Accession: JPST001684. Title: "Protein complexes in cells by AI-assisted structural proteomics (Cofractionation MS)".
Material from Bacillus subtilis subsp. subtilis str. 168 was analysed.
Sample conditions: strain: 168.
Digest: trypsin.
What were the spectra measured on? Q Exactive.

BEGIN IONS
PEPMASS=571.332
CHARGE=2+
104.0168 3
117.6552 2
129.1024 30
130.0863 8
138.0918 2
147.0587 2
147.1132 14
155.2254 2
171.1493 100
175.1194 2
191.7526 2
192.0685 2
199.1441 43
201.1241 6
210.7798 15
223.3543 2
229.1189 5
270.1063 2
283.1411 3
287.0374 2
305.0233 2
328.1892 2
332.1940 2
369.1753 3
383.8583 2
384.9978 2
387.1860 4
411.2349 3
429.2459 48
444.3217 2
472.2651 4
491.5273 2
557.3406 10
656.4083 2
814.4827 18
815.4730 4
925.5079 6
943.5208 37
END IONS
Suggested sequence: VVEGTVKPGQK
Posterior probability: 99%
Modified residues: none
Monoisotopic mass: 1140.6503 Da
Matched intensity: 86%
Bonds covered: 7 of 10
Protein's organism: Bacillus subtilis
Measured neutral mass: 1140.649 Da
Residues whose order the peaks leave open: G4-T5, G9-Q10
Annotation: y1-18 129.1024, y1-17 130.0863, y1 147.1132, a2 171.1493, b2 199.1441, internal TV 201.1241, internal VE 229.1189, internal PGQ 283.1411, b3 328.1892, y3 332.1940, internal VEGT 387.1860, y4-18 411.2349, y4 429.2459, y9^2 472.2651, y5 557.3406, y6 656.4083, y8 814.4827, y9-18 925.5079, y9 943.5208